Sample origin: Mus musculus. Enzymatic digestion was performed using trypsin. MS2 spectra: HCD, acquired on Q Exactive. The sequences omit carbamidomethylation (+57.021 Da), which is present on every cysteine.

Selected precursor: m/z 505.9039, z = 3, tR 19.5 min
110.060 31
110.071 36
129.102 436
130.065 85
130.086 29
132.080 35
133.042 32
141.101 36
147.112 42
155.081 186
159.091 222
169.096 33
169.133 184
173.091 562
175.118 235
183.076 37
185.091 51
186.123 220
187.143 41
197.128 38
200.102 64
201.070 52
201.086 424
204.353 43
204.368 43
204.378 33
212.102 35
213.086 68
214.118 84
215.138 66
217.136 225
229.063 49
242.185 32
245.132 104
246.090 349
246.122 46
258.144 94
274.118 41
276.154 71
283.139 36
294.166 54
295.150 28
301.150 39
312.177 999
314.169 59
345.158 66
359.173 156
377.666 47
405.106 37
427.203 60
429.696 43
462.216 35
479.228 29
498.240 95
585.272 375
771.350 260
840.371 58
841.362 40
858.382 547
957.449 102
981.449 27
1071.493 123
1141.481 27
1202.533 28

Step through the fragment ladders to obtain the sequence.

The precursor at m/z 505.9039 with charge 3+ has a neutral mass of 1514.690 Da.

Series: y; read from: C-terminus; start: water plus a proton (19.018):
y1 175.118: +156.100 = R
y2 312.177: +137.059 = H
y3 427.203: +115.026 = D
y4 498.240: +71.037 = A
y5 585.272: +87.032 = S
y6 771.350: +186.078 = W
y7 858.382: +87.032 = S
y8 957.449: +99.067 = V
y9 1071.493: +114.044 = N
y10 1202.533: +131.040 = M
Remaining mass between the last y ion and MH+: 313.16 = a gap, not read here

b ladder as read from the N-terminus, with a proton (1.007) as the base:
b2 201.086: +200.079 = perhaps A + E (order unknown)
b3 314.169: +113.083 = L/I

Reading, N- to C-terminus: [200.079 Da]LMNVSWSADHR (unresolved stretches are given as masses). L is written for L/I.

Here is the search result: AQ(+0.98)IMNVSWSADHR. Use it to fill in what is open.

Gap 200.079 -> AQ(+0.98) (200.080)
Peptide mass: 1514.694 Da (calculated).

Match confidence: near certain
Interpreted peaks:
y1	175.12
y2	312.18
y3	427.20
y4	498.24
y5	585.27
y6	771.35
y7	858.38
y7(2+)	429.70
y8	957.45
y8(2+)	479.23
y9	1071.49
y10	1202.53
b2	201.09
b3	314.17
y2-H2O	294.17
y2-NH3	295.15
y6-NH3(2+)	377.67
y7-H2O	840.37
y7-NH3	841.36
b2-H2O	183.08
a2	173.09
int(NV-CO)	186.12
int(NV)	214.12
int(IM-CO)	217.14
int(IM)	245.13
int(MN)	246.09
int(SW-CO)	246.12
int(SW)	274.12
int(NVS-H2O)	283.14
int(NVS)	301.15
int(MNV)	345.16
int(IMN)	359.17
Imm-H	110.07
Imm-W	159.09